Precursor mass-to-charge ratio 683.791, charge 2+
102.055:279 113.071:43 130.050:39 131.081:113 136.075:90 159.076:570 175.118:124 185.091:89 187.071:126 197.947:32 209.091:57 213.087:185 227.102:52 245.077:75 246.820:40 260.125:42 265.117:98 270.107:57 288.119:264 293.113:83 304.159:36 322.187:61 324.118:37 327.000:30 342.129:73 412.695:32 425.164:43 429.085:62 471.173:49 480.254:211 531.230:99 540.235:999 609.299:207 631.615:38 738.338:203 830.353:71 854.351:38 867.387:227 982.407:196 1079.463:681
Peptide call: TGEPDEEEGTFR
Probability correct: 0.99
Other candidates: none in contention
Modified residues: none
Calculated mass: 1365.5685 Da
Explained intensity: 87%
Protein match: Phospholemman (Fxyd1, Q9Z239)
Position in protein: 70-81
Stretches of unproven order: T1-G2, G9-T10
Annotated peaks: immonium E (102.055); a2 (131.081); b2 (159.076); y1 (175.118); int. PD-28 (185.091); int. GE (187.071); int. EP-18 (209.091); int. PD (213.087); int. EP (227.102); int. DE (245.077); a3 (260.125); b3-18 (270.107); b3 (288.119); y2 (322.187); int. EPD-18 (324.118); int. EPD (342.129); int. EPDE (471.173); y4 (480.254); y9-18^2 (531.230); y9^2 (540.235); y5 (609.299); y6 (738.338); y7 (867.387); y8 (982.407); y9 (1079.463)

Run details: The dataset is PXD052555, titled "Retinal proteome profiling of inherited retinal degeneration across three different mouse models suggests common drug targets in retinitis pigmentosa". The sample is from Mus musculus. The peptides result from digestion with trypsin. Instrument: Q Exactive, HCD.